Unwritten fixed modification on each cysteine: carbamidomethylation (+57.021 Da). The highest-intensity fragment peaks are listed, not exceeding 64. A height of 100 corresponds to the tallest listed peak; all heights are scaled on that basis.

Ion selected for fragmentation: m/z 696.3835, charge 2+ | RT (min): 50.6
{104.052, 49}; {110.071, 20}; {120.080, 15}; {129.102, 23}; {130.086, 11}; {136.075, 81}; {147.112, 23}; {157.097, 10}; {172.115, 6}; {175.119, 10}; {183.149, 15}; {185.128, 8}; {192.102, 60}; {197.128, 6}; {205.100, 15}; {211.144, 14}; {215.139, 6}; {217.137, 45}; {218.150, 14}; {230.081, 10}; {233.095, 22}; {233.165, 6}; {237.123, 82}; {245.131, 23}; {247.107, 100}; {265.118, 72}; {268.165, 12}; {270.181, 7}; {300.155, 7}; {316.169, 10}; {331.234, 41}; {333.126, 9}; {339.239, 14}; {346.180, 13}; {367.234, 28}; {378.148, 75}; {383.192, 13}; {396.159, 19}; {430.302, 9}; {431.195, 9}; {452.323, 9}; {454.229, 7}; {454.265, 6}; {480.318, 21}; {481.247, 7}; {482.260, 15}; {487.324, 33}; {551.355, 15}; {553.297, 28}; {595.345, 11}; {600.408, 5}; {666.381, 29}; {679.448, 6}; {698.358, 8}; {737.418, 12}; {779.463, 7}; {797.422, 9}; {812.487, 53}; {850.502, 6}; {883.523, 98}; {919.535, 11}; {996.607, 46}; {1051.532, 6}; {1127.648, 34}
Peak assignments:
* 147.112 = y1 +K
* 218.150 = y2 +A
* 331.234 = y3 +L
* 430.302 = y4 +V
* 487.324 = y5 +G
* 600.408 = y6 +L
* 812.487 = y8 +DP
* 883.523 = y9 +A
* 996.607 = y10 +L
* 1127.648 = y11 +M
* 265.118 = b2 +YT
* 396.159 = b3 +M
* 129.102 = y1-H2O
* 130.086 = y1-NH3
* 247.107 = b2-H2O
* 378.148 = b3-H2O
* 237.123 = a2
* 157.097 = int GV
* 183.149 = int PL-CO
* 185.128 = int LA
* 205.100 = int TM-CO
* 211.144 = int PL
* 217.137 = int ML-CO
* 233.095 = int TM
* 245.131 = int ML
* 268.165 = int PLG
* 270.181 = int LGV
* 300.155 = int LAD
* 316.169 = int MLA
* 346.180 = int TML
* 367.234 = int PLGV
* 383.192 = int DPLG
* 431.195 = int MLAD
* 480.318 = int PLGVL
* 551.355 = int PLGVLA
* 104.052 = imm(M)
* 136.075 = imm(Y)
Candidates:
#1 YTMLADPLGVLAK (prob. 99%)
Formula: C64H106N14O18S; Theoretical neutral mass: 1390.7530 Da; Intensity explained: 77%; Protein match: Alkyl hydroperoxide reductase C (ahpC, A0A0H5B3W0); Protein positions: 95-107; Residues whose order the peaks leave open: Y1-T2, D6-P7

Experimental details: The sample under study is from Prevotella intermedia ATCC 25611 = DSM 20706. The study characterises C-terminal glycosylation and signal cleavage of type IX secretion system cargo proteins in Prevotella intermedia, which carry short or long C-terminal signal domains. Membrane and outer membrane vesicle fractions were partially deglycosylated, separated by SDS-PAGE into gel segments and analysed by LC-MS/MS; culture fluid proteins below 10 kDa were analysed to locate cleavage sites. Sample conditions: strain: ATCC 25611; medium: brain-heart infusion and tryptic soy broth with hemin, vitamin K and cysteine; time: 24 h growth. Peptides were generated by digestion with trypsin. Measurements were performed with Orbitrap Fusion Lumos as the instrument.